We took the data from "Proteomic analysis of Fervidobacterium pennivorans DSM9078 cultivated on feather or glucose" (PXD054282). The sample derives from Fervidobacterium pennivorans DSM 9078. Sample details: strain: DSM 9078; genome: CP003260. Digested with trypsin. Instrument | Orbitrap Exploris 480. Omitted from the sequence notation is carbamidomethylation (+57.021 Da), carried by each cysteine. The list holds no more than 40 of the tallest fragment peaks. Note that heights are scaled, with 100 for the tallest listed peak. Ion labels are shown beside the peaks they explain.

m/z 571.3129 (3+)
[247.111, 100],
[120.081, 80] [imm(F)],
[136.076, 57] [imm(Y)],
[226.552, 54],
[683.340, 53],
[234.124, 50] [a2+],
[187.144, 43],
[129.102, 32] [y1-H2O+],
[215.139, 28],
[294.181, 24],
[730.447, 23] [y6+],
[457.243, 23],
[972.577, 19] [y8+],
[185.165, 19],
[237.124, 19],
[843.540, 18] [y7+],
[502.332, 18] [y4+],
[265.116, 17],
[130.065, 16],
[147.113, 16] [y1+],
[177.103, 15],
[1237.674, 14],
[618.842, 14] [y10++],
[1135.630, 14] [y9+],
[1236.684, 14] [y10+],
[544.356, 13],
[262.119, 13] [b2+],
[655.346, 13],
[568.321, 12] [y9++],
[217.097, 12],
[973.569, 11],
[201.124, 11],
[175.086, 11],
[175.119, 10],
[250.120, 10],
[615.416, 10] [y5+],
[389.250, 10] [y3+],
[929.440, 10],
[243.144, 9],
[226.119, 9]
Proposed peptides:
* NFTLTYELDILNKK, confident
Mods: none | Theoretical neutral mass: 1710.9192 Da | Precursor error: -1.4 ppm | Intensity explained: 43% | Cleavages seen: 10 of 13 | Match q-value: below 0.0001 | Protein match: Uncharacterized protein (Ferpe_1297, H9UCY1) | Position in protein: 8-21 | Neutral mass: 1710.917 Da | Order taken from the database: N1-F2, T3-L4, N12-K13